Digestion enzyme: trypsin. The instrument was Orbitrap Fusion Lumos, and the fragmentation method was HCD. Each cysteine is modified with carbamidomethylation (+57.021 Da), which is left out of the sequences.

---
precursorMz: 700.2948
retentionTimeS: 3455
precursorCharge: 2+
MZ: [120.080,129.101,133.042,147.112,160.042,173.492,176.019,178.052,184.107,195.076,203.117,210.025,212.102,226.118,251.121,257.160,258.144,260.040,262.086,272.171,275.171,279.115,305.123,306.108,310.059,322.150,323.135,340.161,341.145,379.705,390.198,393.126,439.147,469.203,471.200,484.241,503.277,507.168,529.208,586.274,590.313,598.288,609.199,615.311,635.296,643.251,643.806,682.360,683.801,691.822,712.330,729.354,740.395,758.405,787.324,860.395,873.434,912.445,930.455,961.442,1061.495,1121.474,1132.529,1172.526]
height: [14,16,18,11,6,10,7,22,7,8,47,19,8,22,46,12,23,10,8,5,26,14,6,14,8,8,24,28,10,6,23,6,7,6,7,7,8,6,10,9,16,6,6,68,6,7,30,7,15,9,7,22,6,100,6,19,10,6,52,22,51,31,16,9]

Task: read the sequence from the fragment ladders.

The precursor, m/z 700.2948 with charge state 2+, has neutral mass 1398.575 Da.

Beginning at water plus a proton (19.018), read the y ions from the C-terminus:
y1 147.112: +128.094 = K
y2 275.171: +128.059 = Q
y3 390.198: +115.027 = D
y5 615.311: +225.113 = a mass that would fit P + Q
y6 729.354: +114.043 = N
y7 860.395: +131.041 = M
y8 961.442: +101.047 = T
y9 1121.474: +160.032 = C(+57.02)
From the last y ion to the intact peptide (MH+): 278.11 = a mass that would fit D + Y, or F + M

b series (read from the N-terminus; start 1.007, a proton):
b2 279.115: +278.108 = a mass that would fit D + Y, or F + M
b3 439.147: +160.032 = C(+57.02)

So far the sequence reads {278.108}CTMN{225.113}DQK, with masses in place of the unread parts.

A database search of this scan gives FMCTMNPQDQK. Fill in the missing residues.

278.108 = FM (calculated 278.109)
225.113 = PQ (calculated 225.111)
Whole peptide: calculated 1398.573 Da, measured 1398.575.

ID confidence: confident
Peaks accounted for:
147.112 → y1
275.171 → y2
390.198 → y3
615.311 → y5
729.354 → y6
860.395 → y7
961.442 → y8
1121.474 → y9
279.115 → b2
439.147 → b3
129.101 → y1-H2O
257.160 → y2-H2O
258.144 → y2-NH3
598.288 → y5-NH3
712.330 → y6-NH3
251.121 → a2
340.161 → internal NPQ
341.145 → internal PQD
393.126 → internal MCT
469.203 → internal PQDQ
471.200 → internal MNPQ
507.168 → internal CTMN
120.080 → immonium F
133.042 → immonium C(cam)